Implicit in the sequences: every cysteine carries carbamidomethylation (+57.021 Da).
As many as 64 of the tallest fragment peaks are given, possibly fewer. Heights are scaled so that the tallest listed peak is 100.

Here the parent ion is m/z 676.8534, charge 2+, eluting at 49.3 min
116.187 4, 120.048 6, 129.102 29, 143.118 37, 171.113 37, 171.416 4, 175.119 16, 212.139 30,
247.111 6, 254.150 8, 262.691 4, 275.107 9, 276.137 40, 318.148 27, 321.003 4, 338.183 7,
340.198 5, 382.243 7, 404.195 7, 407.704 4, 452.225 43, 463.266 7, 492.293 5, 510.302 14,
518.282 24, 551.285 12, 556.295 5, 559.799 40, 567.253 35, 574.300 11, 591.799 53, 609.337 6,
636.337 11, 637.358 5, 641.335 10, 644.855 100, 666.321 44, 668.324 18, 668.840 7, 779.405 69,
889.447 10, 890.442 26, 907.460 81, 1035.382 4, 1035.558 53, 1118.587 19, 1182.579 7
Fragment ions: [(143.118, "a(2)"), (171.113, "b(2)"), (175.119, "y(1)"), (247.111, "int VM(ox)"), (254.150, "b(3)-CH4SO"), (276.137, "int M(ox)K"), (318.148, "b(3)"), (338.183, "y(2)"), (382.243, "b(4)-CH4SO"), (404.195, "int M(ox)KQ"), (452.225, "y(3)"), (510.302, "b(5)-CH4SO"), (518.282, "y(8)++"), (556.295, "b(5)-H2O"), (559.799, "y(9)-CH4SO++"), (567.253, "y(4)"), (574.300, "b(5)"), (591.799, "y(9)++"), (609.337, "y(10)-CH4SO++"), (641.335, "y(10)++"), (644.855, "precursor-CH4SO++"), (666.321, "y(5)"), (779.405, "y(6)"), (889.447, "y(7)-H2O"), (890.442, "y(7)-NH3"), (907.460, "y(7)"), (1035.558, "y(8)")]
Proposed peptides:
#1 AVM(ox)KQLVDNYR (prob. 0.99)
Formula: C58H97N17O18S
Calculated mass: 1351.6918 Da
Mass error: +0.3 ppm
Bond coverage: 10 of 10
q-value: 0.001
Stretches of unproven order: none

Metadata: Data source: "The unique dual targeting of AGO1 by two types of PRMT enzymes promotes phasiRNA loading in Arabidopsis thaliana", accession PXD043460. Sample source (organism): Arabidopsis thaliana. Recorded for this sample: extract: in-gel trypsin digest. The digestion used trypsin. The measurements were made on Q Exactive.